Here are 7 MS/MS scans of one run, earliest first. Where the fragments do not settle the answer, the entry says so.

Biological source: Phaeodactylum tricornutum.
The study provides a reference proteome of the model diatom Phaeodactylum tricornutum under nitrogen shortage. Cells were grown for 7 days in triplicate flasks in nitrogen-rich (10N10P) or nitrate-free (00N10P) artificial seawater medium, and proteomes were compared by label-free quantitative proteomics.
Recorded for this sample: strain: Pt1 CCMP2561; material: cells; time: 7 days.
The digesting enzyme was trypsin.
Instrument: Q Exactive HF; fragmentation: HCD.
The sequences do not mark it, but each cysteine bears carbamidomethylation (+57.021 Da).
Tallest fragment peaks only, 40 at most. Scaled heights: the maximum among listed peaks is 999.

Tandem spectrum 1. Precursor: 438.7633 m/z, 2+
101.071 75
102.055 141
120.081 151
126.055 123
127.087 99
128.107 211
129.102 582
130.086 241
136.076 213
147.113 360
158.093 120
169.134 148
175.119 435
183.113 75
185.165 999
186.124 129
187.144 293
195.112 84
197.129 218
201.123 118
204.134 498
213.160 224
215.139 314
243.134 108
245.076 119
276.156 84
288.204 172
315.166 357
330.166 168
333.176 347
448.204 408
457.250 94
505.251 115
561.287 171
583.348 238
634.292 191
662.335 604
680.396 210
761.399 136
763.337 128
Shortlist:
  VPPPPIKE | 45%
Observed mass: 875.512 Da
Labelled peaks:
  276.156 y2
  583.348 y5
  680.396 y6
  197.129 b2
  169.134 a2
  102.055 imm(E)
Probable co-eluting peptide: IVTLDEGK, charge 2, m/z 437.75; its peaks: y1 147.113, y2 204.134, b2 213.160, y3 333.176, y4 448.204, y5 561.287, y6 662.335, y7 761.399

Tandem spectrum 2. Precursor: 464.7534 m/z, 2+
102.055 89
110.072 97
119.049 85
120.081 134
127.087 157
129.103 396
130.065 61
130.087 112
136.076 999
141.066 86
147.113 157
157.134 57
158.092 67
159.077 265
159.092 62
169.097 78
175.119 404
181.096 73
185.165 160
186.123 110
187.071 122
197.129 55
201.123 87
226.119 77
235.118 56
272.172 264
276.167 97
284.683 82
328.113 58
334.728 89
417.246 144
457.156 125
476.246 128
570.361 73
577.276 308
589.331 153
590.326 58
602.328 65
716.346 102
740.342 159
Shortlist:
  IVPDDEIK | 65%
Observed mass: 927.492 Da
Labelled peaks:
  147.113 y1
  716.346 y6
  129.103 y1-H2O
  130.087 y1-NH3
  185.165 a2
  102.055 imm(E)

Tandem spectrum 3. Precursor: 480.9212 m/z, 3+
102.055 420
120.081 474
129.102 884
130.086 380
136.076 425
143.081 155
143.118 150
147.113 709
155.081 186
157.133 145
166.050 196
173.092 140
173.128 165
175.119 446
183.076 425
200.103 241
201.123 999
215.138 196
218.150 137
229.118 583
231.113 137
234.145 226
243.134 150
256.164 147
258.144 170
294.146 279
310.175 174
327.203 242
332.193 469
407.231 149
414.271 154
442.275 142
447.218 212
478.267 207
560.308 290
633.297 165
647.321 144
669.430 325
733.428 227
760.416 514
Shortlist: unassigned
Observed mass: 1439.742 Da

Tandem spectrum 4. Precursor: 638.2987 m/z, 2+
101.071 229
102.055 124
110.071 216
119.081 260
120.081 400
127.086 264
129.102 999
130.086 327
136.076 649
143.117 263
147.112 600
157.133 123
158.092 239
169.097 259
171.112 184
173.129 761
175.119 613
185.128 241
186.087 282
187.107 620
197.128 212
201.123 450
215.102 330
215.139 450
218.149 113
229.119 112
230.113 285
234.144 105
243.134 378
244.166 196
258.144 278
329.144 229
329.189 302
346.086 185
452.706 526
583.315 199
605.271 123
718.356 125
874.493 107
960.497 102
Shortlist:
  VDDDLLEEEAK | 85%
PTMs: none
Error: -3.9 ppm
Taxon: Phaeodactylum tricornutum
Observed mass: 1274.583 Da
Labelled peaks:
  147.112 y1
  218.149 y2
  605.271 y5
  718.356 y6
  215.102 b2
  129.102 y1-H2O
  130.086 y1-NH3
  201.123 y2-NH3
  187.107 a2
  346.086 int DDD
  102.055 imm(E)

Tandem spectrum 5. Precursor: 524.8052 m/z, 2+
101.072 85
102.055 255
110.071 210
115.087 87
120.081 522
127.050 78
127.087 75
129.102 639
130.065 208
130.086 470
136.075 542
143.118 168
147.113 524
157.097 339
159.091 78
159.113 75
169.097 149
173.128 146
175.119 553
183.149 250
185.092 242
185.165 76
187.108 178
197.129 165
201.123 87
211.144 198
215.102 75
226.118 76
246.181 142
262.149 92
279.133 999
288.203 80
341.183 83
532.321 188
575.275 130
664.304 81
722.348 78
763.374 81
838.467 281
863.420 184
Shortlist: unidentified
Observed mass: 1047.596 Da

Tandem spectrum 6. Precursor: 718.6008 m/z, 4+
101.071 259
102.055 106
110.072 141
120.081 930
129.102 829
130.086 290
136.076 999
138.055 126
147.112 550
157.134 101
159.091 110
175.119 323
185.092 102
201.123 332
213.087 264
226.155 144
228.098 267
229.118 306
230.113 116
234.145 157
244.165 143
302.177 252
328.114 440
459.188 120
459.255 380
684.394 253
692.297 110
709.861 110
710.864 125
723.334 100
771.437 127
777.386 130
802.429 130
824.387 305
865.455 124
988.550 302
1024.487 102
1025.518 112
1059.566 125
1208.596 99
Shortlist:
  IKDTM[Oxidation]LFM[Oxidation]PDDIYDLEQSPKPSQK | 60%
Observed mass: 2870.374 Da
Labelled peaks:
  147.112 y1
  459.255 y4
  684.394 y6
  771.437 y7
  865.455 b7
  129.102 y1-H2O
  130.086 y1-NH3
  328.114 int PDD
  101.071 imm(Q)
  102.055 imm(E)
  120.081 imm(F)
  136.076 imm(Y)

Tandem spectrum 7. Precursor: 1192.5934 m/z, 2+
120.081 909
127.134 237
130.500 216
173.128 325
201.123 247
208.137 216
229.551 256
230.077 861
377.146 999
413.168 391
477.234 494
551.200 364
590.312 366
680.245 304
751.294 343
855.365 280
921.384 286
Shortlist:
  LSLEM[Oxidation]RASPLPHSEETLDQSK | 55%
Observed mass: 2383.172 Da
Labelled peaks:
  477.234 y4
  590.312 y5
  201.123 b2
  173.128 a2